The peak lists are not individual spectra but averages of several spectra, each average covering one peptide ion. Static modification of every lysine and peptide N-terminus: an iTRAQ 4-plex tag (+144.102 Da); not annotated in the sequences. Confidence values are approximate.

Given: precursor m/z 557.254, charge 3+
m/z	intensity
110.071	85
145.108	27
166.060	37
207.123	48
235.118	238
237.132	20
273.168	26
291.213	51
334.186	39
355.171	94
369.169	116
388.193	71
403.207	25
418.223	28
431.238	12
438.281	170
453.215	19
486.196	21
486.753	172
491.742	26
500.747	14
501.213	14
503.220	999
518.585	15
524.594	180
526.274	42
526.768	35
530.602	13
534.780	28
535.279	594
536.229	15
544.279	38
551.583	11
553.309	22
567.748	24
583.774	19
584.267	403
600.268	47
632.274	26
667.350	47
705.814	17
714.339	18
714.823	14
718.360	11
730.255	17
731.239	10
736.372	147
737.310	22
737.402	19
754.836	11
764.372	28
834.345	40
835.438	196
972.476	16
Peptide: QDDPHVS(+79.97)NDFK
Confidence in the match: 0.99
Molecular formula: C63[13C]6H105N18[15N]2O26P; Monoisotopic mass: 1668.7389 Da; Bond coverage: 10 of 10; Order not shown by the fragments: none
Peak annotations:
  110.071 imm(H)
  145.108 cleaved tag
  207.123 int PH-CO
  235.118 int PH
  237.132 int HV
  273.168 b1
  291.213 y1
  334.186 int PHV
  369.169 b5²⁺
  388.193 b2
  418.223 y6-H3PO4²⁺
  438.281 y2
  453.215 b7-H3PO4²⁺
  486.196 b3-NH3
  486.753 y7-H3PO4²⁺
  503.220 b3
  524.594 precursor-H3PO4³⁺
  553.309 y3
  567.748 b9-H3PO4²⁺
  584.267 y8²⁺
  600.268 b4
  667.350 y4
  730.255 int PHVS(+79.97)ND
  736.372 y5-H3PO4
  834.345 y5
  835.438 y6-H3PO4

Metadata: This sample is of Plasmodium falciparum origin. Dissociation method: HCD.